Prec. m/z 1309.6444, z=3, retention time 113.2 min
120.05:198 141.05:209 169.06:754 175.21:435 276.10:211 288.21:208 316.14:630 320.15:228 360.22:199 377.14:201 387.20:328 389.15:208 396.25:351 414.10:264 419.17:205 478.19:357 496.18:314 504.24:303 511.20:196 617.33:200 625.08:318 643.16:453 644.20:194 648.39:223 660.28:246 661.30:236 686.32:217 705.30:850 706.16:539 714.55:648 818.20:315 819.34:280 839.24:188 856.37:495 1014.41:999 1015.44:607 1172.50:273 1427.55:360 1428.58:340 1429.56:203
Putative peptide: KMAAMGNDPRLAAMLVNAGEGDSAATAAM[+15.9949]LAAILEDPPR [30%]; TADAM[+15.9949]QDAAPHVFSLLANQGLAKREEDSGAVPDDITR isolated at M+1 [15%]; KMAAMGNDPRLAAM[+15.9949]LVNAGEGDSAATAAMLAAILEDPPR [15%]
Peak annotations under the best match: y1 at 175.21 | y7 at 839.24 | b7-H2O at 686.32

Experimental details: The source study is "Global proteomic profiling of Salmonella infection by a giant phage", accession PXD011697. Sample: Salmonella phage SPN3US. The digesting enzyme was trypsin. Tandem mass spectra were obtained on Orbitrap Fusion Lumos. The fragment scans are low resolution (about ±0.5 m/z).